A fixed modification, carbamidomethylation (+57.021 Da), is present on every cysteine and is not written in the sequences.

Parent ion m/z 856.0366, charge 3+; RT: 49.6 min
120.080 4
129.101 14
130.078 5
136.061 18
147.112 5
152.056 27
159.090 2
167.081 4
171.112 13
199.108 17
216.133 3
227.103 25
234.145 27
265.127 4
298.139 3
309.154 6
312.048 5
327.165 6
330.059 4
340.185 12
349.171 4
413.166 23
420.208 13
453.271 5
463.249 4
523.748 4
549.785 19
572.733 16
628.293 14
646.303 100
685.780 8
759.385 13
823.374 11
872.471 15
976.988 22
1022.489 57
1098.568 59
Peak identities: 129.10 [y_1-H2O], 147.11 [y_1], 171.11 [a_2], 199.11 [b_2], 216.13 [y_2-H2O], 227.10 [PE internal], 234.15 [y_2], 298.14 [PEA internal], 309.15 [b_3-H2O], 327.17 [b_3], 340.19 [PEL internal], 349.17 [y_3], 413.17 [PEAD internal], 420.21 [y_4], 453.27 [PELL internal], 549.79 [y_10^2], 572.73 [b_10-H3PO4^2], 628.29 [y_6-H2O], 646.30 [y_6], 685.78 [b_12-H3PO4^2], 759.39 [y_7], 823.37 [precursor-H3PO4^3], 872.47 [y_8], 1098.57 [y_10]
Assignment: TPQPCS(+79.97)RPAS(+79.97)PEPELLPEADSK
Certainty: near certain
Other candidates: none found
Mods: phosphorylation on S6 and phosphorylation on S10 | Elemental formula: C102H166N28O43P2S | Precursor mass error: +0.8 ppm | Share of listed intensity explained: 73% | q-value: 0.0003 | Protein: Kinesin-like protein KIF1A (KIF1A, Q12756) | Taxon: Homo sapiens | Observed mass: 2565.088 Da | Order taken from the database: T1-P2, P4-E12, P13-E14, P17-E18

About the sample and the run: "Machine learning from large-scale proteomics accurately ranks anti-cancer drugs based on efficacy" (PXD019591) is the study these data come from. Taxon: Homo sapiens. Proteomic and phosphoproteomic profiling of a panel of AML, esophageal and hepatocellular carcinoma cell lines, each grown in three independent cultures, to train a machine learning model that ranks anti-cancer drugs by efficacy. Runs are basal profiles without drug treatment. Sample conditions: material: cancer cell line. Proteolytic enzyme: trypsin. Data were collected on Q Exactive Plus.